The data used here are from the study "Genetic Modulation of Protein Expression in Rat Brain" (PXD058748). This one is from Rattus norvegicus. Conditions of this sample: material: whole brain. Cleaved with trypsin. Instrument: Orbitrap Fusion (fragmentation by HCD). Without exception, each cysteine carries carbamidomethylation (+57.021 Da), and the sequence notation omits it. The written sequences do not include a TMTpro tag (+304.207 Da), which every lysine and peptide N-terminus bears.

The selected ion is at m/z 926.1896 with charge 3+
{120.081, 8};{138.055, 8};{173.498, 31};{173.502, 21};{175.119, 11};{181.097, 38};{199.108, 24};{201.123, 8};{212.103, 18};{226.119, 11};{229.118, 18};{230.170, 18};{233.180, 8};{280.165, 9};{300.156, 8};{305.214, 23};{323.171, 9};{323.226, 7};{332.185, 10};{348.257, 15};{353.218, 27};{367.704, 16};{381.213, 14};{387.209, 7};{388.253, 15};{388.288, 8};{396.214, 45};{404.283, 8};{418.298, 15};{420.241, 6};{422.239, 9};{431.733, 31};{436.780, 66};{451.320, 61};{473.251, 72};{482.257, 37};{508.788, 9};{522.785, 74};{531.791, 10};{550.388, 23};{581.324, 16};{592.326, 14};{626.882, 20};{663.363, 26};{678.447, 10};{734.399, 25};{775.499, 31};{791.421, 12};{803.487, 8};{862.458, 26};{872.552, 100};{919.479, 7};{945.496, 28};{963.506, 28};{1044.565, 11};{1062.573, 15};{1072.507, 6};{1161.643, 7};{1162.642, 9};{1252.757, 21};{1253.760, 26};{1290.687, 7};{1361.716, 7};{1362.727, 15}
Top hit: GTEAAGATVVEAVPM(+15.99)SLPPQVK - highly likely, 90%
Monoisotopic mass: 2775.5338 Da; Precursor mass error: +4.8 ppm; Share of listed intensity explained: 46%; Backbone bonds with an ion: 15 of 21; Organism: Rattus norvegicus; Neutral mass: 2775.547 Da; Stretches of unproven order: G1-E3, V13-L17
Fragment assignments:
- internal-VEA, 300.156
- cleaved tag, 305.214
- internal-PPQ, 323.171
- y4++, 388.253
- internal-PPQV, 422.239
- y5++, 436.780
- y1+, 451.320
- y2+, 550.388
- b3+, 592.326
- b4+, 663.363
- y3+, 678.447
- b5+, 734.399
- y4+, 775.499
- b6+, 791.421
- b7+, 862.458
- y5+, 872.552
- b8-H2O+, 945.496
- b8+, 963.506
- b9-H2O+, 1044.565
- b9+, 1062.573
- b10+, 1161.643
- b10+ M+1, 1162.642
- y9-CH4SO+, 1252.757
- y9-CH4SO+ M+1, 1253.760
- b11+, 1290.687
- b12+, 1361.716